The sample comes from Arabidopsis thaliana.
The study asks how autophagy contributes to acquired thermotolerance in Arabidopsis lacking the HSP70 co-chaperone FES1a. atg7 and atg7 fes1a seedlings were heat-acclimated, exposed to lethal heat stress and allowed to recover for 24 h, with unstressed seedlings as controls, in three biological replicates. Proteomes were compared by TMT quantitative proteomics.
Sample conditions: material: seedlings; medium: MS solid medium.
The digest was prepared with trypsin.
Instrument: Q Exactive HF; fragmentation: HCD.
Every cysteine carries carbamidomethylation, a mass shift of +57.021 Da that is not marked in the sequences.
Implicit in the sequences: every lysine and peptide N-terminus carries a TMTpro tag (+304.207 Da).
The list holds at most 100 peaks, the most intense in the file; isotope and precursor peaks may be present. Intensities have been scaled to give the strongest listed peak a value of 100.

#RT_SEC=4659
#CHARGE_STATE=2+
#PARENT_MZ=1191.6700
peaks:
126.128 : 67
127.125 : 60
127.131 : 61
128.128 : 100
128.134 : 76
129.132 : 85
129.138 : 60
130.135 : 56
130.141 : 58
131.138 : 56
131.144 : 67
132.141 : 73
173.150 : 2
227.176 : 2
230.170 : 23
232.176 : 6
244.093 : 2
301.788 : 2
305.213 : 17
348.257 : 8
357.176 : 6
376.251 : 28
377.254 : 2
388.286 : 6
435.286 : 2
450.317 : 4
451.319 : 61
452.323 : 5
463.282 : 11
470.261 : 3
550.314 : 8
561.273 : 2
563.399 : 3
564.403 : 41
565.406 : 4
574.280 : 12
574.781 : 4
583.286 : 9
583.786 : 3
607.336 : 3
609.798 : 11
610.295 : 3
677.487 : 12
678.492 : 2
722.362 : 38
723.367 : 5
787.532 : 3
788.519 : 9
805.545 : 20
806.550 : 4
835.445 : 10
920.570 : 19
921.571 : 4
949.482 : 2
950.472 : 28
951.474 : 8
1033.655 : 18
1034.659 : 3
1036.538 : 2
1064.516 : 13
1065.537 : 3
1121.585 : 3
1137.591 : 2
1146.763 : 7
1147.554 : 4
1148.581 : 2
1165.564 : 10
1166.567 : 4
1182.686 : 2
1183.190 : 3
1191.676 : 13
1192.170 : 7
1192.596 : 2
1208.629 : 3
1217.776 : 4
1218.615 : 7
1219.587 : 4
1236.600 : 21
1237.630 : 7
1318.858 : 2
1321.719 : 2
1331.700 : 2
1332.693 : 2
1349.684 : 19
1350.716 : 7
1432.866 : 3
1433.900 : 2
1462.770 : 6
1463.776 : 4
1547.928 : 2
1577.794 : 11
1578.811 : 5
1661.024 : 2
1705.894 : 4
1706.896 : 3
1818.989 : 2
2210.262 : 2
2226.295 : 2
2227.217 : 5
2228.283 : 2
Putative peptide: ASSGDLDNTAIIDQILK - confident, 99%
Formula: C91[13C]14H178N22[15N]4O35
Calculated monoisotopic mass: 2381.3299 Da
Cleavages seen: 16 of 16
Neutral mass: 2381.325 Da
Peaks accounted for: 126.128 reporter; 127.125 reporter; 127.131 reporter; 128.128 reporter; 128.134 reporter; 129.132 reporter; 129.138 reporter; 130.135 reporter; 130.141 reporter; 131.138 reporter; 131.144 reporter; 132.141 reporter; 227.176 internal II; 244.093 internal DQ; 305.213 cleaved tag; 348.257 a_1; 357.176 internal IDQ; 376.251 b_1; 377.254 b_1 isotope; 435.286 a_2; 451.319 y_1; 452.323 y_1 isotope; 463.282 b_2; 470.261 internal IIDQ; 550.314 b_3; 564.403 y_2; 565.406 y_2 isotope; 607.336 b_4; 677.487 y_3; 678.492 y_3 isotope; 722.362 b_5; 723.367 b_5 isotope; 787.532 y_4-H2O; 788.519 y_4-NH3; 805.545 y_4; 806.550 y_4 isotope; 835.445 b_6; 920.570 y_5; 921.571 y_5 isotope; 950.472 b_7; 951.474 b_7 isotope; 1033.655 y_6; 1034.659 y_6 isotope; 1064.516 b_8; 1147.554 b_9-H2O; 1165.564 b_9; 1166.567 b_9 isotope; 1191.676 parent²⁺; 1192.170 parent²⁺ isotope; 1217.776 y_8; 1236.600 b_10; 1349.684 b_11; 1432.866 y_10; 1462.770 b_12; 1463.776 b_12 isotope; 1577.794 b_13; 1578.811 b_13 isotope